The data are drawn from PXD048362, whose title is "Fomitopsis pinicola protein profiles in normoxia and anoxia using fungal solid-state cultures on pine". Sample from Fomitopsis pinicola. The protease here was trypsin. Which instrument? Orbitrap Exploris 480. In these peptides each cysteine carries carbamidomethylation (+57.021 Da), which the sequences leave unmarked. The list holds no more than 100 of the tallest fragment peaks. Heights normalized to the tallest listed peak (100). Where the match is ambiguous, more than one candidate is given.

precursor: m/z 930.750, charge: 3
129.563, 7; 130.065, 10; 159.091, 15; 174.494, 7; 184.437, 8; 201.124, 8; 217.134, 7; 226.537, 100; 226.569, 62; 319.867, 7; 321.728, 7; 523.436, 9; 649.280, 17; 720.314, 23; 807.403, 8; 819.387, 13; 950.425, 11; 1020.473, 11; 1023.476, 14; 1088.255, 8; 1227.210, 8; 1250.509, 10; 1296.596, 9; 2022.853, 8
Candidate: SHSAPVLDTDWSPFNDAMVASAGDDGK (90%)
Molecular formula: C119H176N32O44S
Precursor neutral mass: 2789.228 Da
Annotation:
159.091 → immonium W
649.280 → y7
720.314 → y8
807.403 → b8
819.387 → y9
950.425 → y10
1023.476 → b10
1296.596 → b12